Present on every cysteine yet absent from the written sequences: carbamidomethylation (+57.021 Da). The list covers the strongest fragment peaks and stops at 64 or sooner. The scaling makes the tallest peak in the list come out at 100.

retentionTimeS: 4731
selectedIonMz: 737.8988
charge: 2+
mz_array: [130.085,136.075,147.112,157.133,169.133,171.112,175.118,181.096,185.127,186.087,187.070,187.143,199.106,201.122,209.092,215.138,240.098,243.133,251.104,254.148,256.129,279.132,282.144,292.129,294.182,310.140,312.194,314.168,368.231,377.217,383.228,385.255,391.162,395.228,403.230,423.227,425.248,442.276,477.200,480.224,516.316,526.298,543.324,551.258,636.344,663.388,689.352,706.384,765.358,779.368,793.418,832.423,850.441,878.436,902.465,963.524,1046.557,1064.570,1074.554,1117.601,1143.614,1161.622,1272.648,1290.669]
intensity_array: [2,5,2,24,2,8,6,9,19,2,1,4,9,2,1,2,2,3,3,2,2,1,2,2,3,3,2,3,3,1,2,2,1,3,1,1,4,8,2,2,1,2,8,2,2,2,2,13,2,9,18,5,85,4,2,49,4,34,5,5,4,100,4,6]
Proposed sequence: ALEPTLGSYTGPLR
How sure: 0.99
Monoisotopic mass: 1473.7827 Da
Matched intensity: 84%
Bonds covered: 11 of 13
Protein match: Uncharacterized protein (g.46380, A0A1B6GPX4)
Location: 87-100
Neutral mass: 1473.783 Da
Stretches of unproven order: A1-L2, P12-L13
Fragment matches: imm. Y (136.075), a2 (157.133), y1 (175.118), int(PT-H2O) (181.096), b2 (185.127), int(TL-CO) (187.143), int(PT) (199.106), int(TL) (215.138), int(LE) (243.133), int(SY) (251.104), int(TGP) (256.129), b3 (314.168), y3-NH3 (368.231), y3 (385.255), y4-NH3 (425.248), y4 (442.276), y5-NH3 (526.298), y5 (543.324), y6-NH3 (689.352), y6 (706.384), y7 (793.418), y8-H2O (832.423), y8 (850.441), y9 (963.524), y10-H2O (1046.557), y10 (1064.570), y11-H2O (1143.614), y11 (1161.622), y12-H2O (1272.648), y12 (1290.669)
Probable second peptide in the scan: LGEHNIDVLEGNEQFINAAK [z=3] - y1 (147.112), b2 (171.112), y4 (403.230), y5 (516.316), b5 (551.258), b7 (779.368), b8 (878.436)

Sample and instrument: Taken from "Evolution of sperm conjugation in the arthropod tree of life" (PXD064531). Experimental condition: organism: Cuerna striata; material: spermatostyles (pooled from several males); extract: SDS-PAGE gel slice, in-gel tryptic digest; fraction: gel slice 3. The peptides come from proteins digested with trypsin. MS used: Orbitrap Fusion Lumos.